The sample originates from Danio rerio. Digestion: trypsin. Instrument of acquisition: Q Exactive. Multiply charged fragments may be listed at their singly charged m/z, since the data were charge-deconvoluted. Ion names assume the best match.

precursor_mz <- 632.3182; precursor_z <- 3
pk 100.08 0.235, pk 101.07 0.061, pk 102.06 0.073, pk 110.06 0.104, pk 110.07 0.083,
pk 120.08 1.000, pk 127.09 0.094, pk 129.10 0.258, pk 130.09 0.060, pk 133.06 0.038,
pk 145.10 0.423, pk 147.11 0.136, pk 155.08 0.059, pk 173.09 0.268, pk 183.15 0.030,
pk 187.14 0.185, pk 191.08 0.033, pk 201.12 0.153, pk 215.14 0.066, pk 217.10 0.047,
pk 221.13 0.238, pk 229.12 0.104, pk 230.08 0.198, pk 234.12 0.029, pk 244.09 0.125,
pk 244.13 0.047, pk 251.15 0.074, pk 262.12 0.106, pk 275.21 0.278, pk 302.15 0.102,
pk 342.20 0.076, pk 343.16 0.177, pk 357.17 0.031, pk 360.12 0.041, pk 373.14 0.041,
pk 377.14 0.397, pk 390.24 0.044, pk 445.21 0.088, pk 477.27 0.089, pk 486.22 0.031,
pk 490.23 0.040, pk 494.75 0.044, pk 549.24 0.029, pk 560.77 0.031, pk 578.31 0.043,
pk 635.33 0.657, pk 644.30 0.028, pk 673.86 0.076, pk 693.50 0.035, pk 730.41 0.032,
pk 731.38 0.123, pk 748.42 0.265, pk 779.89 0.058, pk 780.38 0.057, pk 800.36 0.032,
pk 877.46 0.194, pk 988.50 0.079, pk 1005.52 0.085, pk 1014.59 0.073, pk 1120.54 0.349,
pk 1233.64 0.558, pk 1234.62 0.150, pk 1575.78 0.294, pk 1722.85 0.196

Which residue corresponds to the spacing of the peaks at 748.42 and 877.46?
A residue mass of 129.04, that of glutamate (E), matches the observed gap of 129.04.

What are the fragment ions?
147.11: y1 | 275.21: y2 | 390.24: y3 | 477.27: y4 | 578.31: y5 | 635.33: y6 | 748.42: y7 | 877.46: y8 | 1005.52: y9 | 1120.54: y10 | 560.77: y10 2+ | 1233.64: y11 | 673.86: y12 2+ | 731.38: y13 2+ | 1575.78: y14 | 1722.85: y15 | 173.09: b2 | 549.24: b5 | 129.10: y1-H2O | 130.09: y1-NH3 | 730.41: y7-H2O | 988.50: y9-NH3 | 494.75: y9-NH3 2+ | 779.89: y14-NH3 2+ | 155.08: b2-H2O | 302.15: b3-H2O | 644.30: b6-H2O | 145.10: a2 | 201.12: internal DI-CO | 229.12: internal DI | 230.08: internal ND | 234.12: internal FN-CO | 244.09: internal DQ | 244.13: internal DK | 262.12: internal FN | 342.20: internal DIL | 343.16: internal NDI | 357.17: internal LDQ | 373.14: internal DQE | 377.14: internal FND | 486.22: internal LDQE | 490.23: internal FNDI | 101.07: immonium Q | 102.06: immonium E | 120.08: immonium F

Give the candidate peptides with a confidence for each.
ATFNDILDQEIGTSDKK
ID confidence: 0.99
Alternatives: none

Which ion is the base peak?
The m/z 120.08 peak is immonium F, meaning the immonium ion of phenylalanine.

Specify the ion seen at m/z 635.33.
That peak, m/z 635.33, is y6: the last 6 residues (GTSDKK), charge 1+.

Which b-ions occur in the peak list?
b2 and b5.